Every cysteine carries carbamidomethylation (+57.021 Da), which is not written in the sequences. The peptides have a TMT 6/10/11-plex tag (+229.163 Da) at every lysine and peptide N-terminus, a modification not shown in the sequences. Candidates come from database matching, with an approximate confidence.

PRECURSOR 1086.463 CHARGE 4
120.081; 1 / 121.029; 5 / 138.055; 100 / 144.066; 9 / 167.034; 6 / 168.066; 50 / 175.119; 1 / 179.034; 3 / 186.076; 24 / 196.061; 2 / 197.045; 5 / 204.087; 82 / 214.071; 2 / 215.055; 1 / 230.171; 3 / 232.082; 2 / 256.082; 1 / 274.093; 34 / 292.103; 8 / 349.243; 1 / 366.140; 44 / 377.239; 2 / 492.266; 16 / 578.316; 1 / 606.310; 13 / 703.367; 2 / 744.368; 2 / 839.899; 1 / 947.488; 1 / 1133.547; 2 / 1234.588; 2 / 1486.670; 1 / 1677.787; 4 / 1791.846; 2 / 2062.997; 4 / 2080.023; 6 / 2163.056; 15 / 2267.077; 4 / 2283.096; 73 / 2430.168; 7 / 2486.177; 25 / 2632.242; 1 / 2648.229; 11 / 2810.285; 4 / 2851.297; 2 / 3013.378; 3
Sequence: FDNPPFFQNSTFSFR plus an N-glycan near 2263 Da; its composition is open
Match confidence: probable
Peak assignments: [(120.081, "imm(F)"), (138.055, "ox HexNAc fragment"), (144.066, "ox HexNAc fragment"), (168.066, "ox HexNAc-2H2O"), (175.119, "y1"), (186.076, "ox HexNAc-H2O"), (204.087, "ox HexNAc"), (230.171, "whole tag"), (274.093, "ox NeuAc-H2O"), (292.103, "ox NeuAc"), (349.243, "a1"), (366.140, "ox HexHexNAc"), (377.239, "b1"), (492.266, "b2"), (578.316, "a3"), (606.310, "b3"), (703.367, "b4"), (744.368, "y6"), (947.488, "b6"), (1133.547, "y9"), (1486.670, "Y5^2+"), (2080.023, "Y0"), (2283.096, "Y1"), (2486.177, "Y2"), (2632.242, "Y2+Fuc"), (2648.229, "Y3"), (2810.285, "Y4")]

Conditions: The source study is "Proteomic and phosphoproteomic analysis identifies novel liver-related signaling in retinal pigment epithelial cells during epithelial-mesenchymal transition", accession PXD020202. This sample is of Homo sapiens origin. Sample conditions: strain: hiPSC-derived retinal pigment epithelium (from IMR-90 fibroblast iPSCs); material: cells. The protease used was trypsin. Tandem mass spectra were obtained on Q Exactive. Fragment m/z values are singly charged equivalents where a charge could be assigned, and as recorded otherwise.